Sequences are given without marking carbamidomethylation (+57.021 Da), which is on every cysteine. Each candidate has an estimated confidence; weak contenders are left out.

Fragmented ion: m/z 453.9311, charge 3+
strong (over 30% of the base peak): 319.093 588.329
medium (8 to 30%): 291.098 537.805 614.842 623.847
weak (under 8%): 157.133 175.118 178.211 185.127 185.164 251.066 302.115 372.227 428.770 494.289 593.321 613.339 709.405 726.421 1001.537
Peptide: IATSMLLGRLER (prob. 99%)
PTMs: none | Formula: C58H106N18O17S | Mass error: +0.8 ppm | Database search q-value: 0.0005 | From protein: Phosphoesterase PA-phosphatase related protein (MSMEI_0618, I7G3N2) | Location: 424-435 | Neutral mass: 1358.771 Da
Marked peaks:
588.329,y10 2+
623.847,y11 2+
614.842,y11-H2O 2+
537.805,y9 2+
157.133,a2
175.118,y1
185.127,b2
494.289,y8 2+
428.770,y7 2+
613.339,y5-NH3
726.421,y6-NH3
372.227,y6 2+

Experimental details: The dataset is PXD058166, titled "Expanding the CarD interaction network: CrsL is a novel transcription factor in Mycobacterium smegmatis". The biological source of the sample is Mycolicibacterium smegmatis. Sample conditions: material: cells; genotype: CarD-FLAG; treatment: anhydrotetracycline induction; dose: 1 ng/mL anhydrotetracycline; time: stationary phase (24 h); medium: Middlebrook 7H9 with 0.2% glycerol and 0.05% Tween 80; extract: anti-FLAG immunoprecipitation eluate. Proteolytic enzyme: trypsin. Which instrument and fragmentation? Orbitrap Fusion Lumos and HCD.